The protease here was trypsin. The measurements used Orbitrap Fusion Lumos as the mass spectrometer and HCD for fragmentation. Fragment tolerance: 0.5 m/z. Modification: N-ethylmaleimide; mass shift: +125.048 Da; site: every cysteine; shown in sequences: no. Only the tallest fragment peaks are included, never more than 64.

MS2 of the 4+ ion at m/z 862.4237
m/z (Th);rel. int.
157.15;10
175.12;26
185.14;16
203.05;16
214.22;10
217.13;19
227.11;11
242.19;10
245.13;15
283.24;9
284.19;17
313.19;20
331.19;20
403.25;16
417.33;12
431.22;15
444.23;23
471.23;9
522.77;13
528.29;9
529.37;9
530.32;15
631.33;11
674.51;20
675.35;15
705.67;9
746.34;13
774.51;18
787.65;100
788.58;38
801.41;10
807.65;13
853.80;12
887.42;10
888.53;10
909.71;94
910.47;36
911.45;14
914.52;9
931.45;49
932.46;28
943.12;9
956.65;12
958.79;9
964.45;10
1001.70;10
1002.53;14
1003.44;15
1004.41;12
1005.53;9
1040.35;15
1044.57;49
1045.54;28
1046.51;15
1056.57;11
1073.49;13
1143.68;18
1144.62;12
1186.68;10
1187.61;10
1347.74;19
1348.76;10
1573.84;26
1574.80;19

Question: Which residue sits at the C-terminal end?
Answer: Arginine, symbol R.

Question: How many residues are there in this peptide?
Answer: The peptide is 30 residues long.

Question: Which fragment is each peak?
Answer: y14++ 787.65; y16++ 909.71; y8+ 931.45; y9+ 1044.57; y8+ M+1 932.46; y9+ M+1 1045.54; y1+ 175.12; y14+ 1573.84; b4+ 444.23; y12++ 674.51; b3-H2O+ 313.19; b3+ 331.19; y14+ M+1 1574.80; y12+ 1347.74; y10+ 1143.68; b2-H2O+ 185.14; b2+ 203.05; y6+ 746.34; y9++ 522.77; y3+ 417.33; y10+ M+1 1144.62; y5+ 631.33; y12+ M+1 1348.76; y1-H2O+ 157.15; y25+++ 964.45

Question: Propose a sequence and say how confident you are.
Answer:
#1 TTQLIEM(ox)LHADM(ox)NVPFPEGFVIANDVDNKR, 99%

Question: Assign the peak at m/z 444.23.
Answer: m/z: 444.23 | Ion: b4+ | Description: the first 4 residues (TTQL), charge 1+